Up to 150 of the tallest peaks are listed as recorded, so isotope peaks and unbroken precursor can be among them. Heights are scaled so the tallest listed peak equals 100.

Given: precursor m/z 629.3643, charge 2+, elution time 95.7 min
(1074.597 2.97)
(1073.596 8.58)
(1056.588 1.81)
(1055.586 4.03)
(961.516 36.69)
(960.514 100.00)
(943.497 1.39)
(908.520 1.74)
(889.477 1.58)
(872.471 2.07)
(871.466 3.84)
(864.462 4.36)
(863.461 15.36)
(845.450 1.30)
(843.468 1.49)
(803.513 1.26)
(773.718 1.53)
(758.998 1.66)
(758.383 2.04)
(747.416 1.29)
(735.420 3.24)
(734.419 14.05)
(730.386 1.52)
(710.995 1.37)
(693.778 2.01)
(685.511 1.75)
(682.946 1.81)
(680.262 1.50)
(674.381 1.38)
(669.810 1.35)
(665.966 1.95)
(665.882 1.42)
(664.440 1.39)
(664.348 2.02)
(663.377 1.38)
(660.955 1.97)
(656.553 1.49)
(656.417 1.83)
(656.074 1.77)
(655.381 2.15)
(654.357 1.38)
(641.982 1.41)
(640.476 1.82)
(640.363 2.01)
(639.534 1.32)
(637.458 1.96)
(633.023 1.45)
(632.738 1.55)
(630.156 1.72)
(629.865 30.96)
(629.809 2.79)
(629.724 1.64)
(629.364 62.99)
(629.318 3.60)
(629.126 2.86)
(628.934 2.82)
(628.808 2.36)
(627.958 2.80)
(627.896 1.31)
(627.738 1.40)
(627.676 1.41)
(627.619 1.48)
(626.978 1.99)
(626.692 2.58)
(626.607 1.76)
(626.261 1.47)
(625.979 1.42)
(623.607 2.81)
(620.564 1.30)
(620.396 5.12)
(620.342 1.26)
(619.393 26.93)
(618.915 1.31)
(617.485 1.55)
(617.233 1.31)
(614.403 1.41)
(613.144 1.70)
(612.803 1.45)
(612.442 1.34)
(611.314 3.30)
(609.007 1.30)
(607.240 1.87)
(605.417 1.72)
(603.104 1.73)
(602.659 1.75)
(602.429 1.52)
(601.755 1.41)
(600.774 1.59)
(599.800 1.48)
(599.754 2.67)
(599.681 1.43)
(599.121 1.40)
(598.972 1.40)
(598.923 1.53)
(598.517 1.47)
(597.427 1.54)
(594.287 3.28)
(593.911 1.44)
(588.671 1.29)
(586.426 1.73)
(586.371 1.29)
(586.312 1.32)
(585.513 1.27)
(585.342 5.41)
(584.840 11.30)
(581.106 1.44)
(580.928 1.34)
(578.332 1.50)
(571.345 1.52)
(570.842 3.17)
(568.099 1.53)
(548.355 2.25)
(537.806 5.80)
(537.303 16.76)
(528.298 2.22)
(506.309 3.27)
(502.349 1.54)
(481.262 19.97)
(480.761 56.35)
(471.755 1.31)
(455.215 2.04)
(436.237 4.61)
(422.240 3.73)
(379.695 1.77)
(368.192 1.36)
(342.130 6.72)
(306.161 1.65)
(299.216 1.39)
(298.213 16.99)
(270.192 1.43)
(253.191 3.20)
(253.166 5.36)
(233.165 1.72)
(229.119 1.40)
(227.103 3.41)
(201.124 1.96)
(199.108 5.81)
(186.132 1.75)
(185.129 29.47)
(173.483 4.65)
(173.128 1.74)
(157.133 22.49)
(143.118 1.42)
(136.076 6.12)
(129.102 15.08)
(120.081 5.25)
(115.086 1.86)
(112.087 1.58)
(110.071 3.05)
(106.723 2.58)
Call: ALLPEDLRFLA
Match confidence: near certain
Modified residues: none | Chemical formula: C59H96N14O16 | Precursor mass error: +0.9 ppm | Bonds covered: 9 of 10 | From protein: Leucine-rich repeat-containing protein 14 (LRRC14, Q15048) | Position in protein: 320-330 | Organism: Homo sapiens | Order taken from the database: A1-L2
Interpreted peaks: 112.087 -> imm. R-NH3 | 120.081 -> imm. F | 157.133 -> a2 | 185.129 -> b2 | 186.132 -> b2 iso1 | 199.108 -> internal PE-CO | 201.124 -> internal DL-CO | 227.103 -> internal PE | 229.119 -> internal DL | 270.192 -> internal LR | 298.213 -> b3 | 299.216 -> b3 iso1 | 342.130 -> internal PED | 455.215 -> internal LPED | 471.755 -> y8-H2O^2+ | 480.761 -> y8^2+ | 481.262 -> y8^2+ iso1 | 506.309 -> y4 | 528.298 -> b9^2+ | 537.303 -> y9^2+ | 537.806 -> y9^2+ iso1 | 584.840 -> b10^2+ | 585.342 -> b10^2+ iso1 | 611.314 -> internal PEDLR | 619.393 -> y5 | 620.396 -> y5 iso1 | 629.364 -> precursor^2+ | 629.865 -> precursor^2+ iso1 | 734.419 -> y6 | 735.420 -> y6 iso1 | 758.383 -> internal PEDLRF | 845.450 -> y7-H2O | 863.461 -> y7 | 864.462 -> y7 iso1 | 908.520 -> b8 | 960.514 -> y8 | 961.516 -> y8 iso1 | 1055.586 -> b9 | 1056.588 -> b9 iso1 | 1073.596 -> y9 | 1074.597 -> y9 iso1

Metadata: This one is from Homo sapiens. No protease was used to prepare these peptides. Acquisition: HCD on Orbitrap Fusion.